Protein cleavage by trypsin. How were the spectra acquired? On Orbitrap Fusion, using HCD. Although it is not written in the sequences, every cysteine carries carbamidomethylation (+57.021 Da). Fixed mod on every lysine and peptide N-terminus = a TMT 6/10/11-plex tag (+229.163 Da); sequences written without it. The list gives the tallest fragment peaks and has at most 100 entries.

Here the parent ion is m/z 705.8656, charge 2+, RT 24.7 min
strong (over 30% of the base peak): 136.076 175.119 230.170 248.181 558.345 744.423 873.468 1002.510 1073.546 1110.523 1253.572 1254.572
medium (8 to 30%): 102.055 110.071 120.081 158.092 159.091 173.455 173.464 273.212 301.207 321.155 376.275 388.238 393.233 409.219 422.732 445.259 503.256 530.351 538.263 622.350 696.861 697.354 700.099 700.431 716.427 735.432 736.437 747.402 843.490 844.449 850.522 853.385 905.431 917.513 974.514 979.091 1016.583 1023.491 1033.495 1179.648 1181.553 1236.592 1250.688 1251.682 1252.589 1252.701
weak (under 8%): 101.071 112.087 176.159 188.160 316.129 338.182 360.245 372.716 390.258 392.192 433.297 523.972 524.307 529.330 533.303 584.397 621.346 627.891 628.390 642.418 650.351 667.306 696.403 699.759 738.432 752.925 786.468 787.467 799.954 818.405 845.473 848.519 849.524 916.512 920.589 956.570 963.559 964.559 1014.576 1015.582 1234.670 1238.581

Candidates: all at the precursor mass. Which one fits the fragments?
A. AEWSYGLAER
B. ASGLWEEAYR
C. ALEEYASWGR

B: ASGLWEEAYR. Matches (b and y ions) = 4 for A, 16 for B and 4 for C.

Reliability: 99%
Explained peaks:
- imm. E, 102.055
- imm. R-NH3, 112.087
- imm. Y, 136.076
- y1-NH3, 158.092
- imm. W, 159.091
- y1, 175.119
- cleaved tag, 230.170
- a1, 273.212
- b1, 301.207
- y2-NH3, 321.155
- y2, 338.182
- a2, 360.245
- b2, 388.238
- y3-NH3, 392.192
- y3, 409.219
- b3, 445.259
- a4, 530.351
- y4, 538.263
- b4, 558.345
- y5, 667.306
- precursor-H2O++, 696.861
- precursor-NH3++, 697.354
- a5, 716.427
- b5, 744.423
- a6, 845.473
- y6, 853.385
- b6, 873.468
- a7, 974.514
- b7, 1002.510
- y8, 1023.491
- b8, 1073.546
- y9, 1110.523